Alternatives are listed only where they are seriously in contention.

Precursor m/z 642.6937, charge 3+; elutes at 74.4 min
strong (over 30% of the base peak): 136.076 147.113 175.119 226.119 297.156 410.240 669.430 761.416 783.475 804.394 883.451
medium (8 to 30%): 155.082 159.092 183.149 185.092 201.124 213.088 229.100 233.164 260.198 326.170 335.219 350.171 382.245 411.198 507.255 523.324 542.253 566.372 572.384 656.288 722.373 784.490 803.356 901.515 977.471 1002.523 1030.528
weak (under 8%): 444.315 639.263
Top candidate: KVPDLSENFINPGAALLK, 90%
Modifications: none
Monoisotopic mass: 1925.0622 Da
Matched intensity: 53%
Backbone bonds with an ion: 8 of 17
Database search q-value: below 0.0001
Neutral mass: 1925.059 Da
Order not shown by the fragments: K1-N8, G13-A14, A15-L16
Peak identities: y7 = 669.430; y8 = 783.475; int(PGAAL) = 410.240; int(PGAA) = 297.156; b8 = 883.451; y1 = 147.113; int(PGA) = 226.119; int(PDLSEN) = 656.288; b9 = 1030.528; y6 = 572.384; y7++ = 335.219; b9-NH3++ = 507.255; int(PDL) = 326.170; int(PGAALL) = 523.324; a9 = 1002.523; y2 = 260.198; y4 = 444.315

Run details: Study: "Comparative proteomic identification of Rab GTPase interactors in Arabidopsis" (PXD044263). The specimen is from Arabidopsis thaliana. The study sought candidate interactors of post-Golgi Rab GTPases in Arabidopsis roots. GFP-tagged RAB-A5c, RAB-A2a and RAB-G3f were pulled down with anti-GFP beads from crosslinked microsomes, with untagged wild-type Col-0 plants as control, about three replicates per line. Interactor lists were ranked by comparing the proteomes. Sample details: strain: Col-0; material: roots; treatment: naphthyl acetic acid; dose: 5 µM; time: 3 days after treatment (17 days growth); medium: 0.3x Murashige and Skoog, 1% sucrose, liquid; extract: anti-GFP co-immunoprecipitation of crosslinked microsomes. Proteolysis was carried out with trypsin. MS/MS acquired on Q Exactive.